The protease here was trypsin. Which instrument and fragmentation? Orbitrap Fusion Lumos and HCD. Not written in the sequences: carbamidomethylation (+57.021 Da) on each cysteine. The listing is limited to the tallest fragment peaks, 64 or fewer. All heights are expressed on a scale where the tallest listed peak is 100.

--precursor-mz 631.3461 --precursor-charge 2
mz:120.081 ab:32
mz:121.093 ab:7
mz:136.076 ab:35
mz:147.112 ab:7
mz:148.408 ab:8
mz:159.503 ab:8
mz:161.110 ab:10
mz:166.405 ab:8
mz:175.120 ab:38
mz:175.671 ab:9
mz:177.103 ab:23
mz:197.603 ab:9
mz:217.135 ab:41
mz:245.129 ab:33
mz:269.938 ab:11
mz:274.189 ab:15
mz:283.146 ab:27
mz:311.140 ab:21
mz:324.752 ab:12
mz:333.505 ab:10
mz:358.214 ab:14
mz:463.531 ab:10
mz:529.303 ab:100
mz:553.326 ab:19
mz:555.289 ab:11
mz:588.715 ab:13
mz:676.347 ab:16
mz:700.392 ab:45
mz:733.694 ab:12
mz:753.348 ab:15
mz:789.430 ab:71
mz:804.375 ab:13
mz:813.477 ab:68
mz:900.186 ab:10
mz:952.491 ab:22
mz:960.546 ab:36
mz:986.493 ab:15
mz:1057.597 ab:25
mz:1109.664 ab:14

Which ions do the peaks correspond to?
120.081  Imm-F
175.120  y1
177.103  a2
217.135  internal-FP-CO
245.129  internal-FP
358.214  internal-PFL
529.303  y8^2
553.326  y4
700.392  y5
813.477  y6
960.546  y7
1057.597  y8

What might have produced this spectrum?
GFPFLFQHIR
Confidence in the match: confident
Competing matches: nothing close

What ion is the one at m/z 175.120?
Ion y1 is the peak at m/z 175.120: the last residue (R), charge 1+.

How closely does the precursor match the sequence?
With a calculated m/z of 631.3457, the error comes to +0.7 ppm.

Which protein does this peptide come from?
Ubiquitin carboxyl-terminal hydrolase 34 (USP34, Q70CQ2), residues 2549 to 2558.